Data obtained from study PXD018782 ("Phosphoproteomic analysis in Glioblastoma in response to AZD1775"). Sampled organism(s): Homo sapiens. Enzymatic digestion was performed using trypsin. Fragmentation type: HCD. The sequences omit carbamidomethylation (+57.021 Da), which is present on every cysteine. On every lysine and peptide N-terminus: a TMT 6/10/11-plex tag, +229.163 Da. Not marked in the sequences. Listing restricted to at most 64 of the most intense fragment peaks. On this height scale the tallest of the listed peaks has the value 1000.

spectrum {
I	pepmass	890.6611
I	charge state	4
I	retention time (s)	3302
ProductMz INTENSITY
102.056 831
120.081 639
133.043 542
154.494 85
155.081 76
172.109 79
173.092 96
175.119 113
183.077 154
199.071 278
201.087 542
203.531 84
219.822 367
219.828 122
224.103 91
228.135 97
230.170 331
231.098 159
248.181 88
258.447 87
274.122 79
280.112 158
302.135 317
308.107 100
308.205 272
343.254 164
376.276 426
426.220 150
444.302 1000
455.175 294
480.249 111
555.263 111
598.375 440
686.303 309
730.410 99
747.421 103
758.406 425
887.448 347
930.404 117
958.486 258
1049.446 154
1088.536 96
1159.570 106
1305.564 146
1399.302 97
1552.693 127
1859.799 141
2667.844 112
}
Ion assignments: y1 (175.119), y3 (426.220), y4 (555.263), y5 (686.303), y8 (1049.446), y10 (1305.564), b1 (343.254), b2 (444.302), b4 (598.375), b5 (758.406), b6 (887.448), b7 (958.486), a5 (730.410), internal AET (302.135), internal CFF (455.175), immonium E (102.056), immonium F (120.081), immonium C(cam) (133.043), tag ion (230.170)
Best match: LTPGCEAEAETEAICFFVQQFTDMEHNR
Assignment confidence: fairly confident, 90%
Molecular formula: C150[13C]4H232N39[15N]O51S3 | Precursor mass error: +2.7 ppm | Intensity explained: 60% | Cleavages seen: 12 of 27 | Neutral mass: 3558.615 Da | Stretches of unproven order: P3-G4, E8-V18, F21-D23, H26-N27